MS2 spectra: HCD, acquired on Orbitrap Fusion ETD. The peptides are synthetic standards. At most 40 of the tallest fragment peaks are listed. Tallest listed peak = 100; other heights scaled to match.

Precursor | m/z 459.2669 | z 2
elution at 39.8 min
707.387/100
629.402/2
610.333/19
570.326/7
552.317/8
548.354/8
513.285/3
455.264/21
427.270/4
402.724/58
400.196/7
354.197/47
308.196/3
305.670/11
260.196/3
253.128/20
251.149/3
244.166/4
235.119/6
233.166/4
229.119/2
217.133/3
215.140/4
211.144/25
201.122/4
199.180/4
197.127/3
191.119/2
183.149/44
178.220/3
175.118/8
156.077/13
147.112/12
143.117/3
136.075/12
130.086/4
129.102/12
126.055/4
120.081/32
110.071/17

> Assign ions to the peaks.
156.077 (y1 +H), 253.128 (y2 +P), 400.196 (y3 +F), 513.285 (y4 +L), 610.333 (y5 +P), 305.670 (y5^2), 707.387 (y6 +P), 354.197 (y6^2), 402.724 (y7^2 +P), 211.144 (b2 +LP), 308.196 (b3 +P), 235.119 (y2-H2O), 183.149 (a2), 455.264 (internal PPLF), 552.317 (internal PPPLF), 110.071 (immonium H), 120.081 (immonium F)

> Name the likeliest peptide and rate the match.
LPPPLFPH (prob. 99%)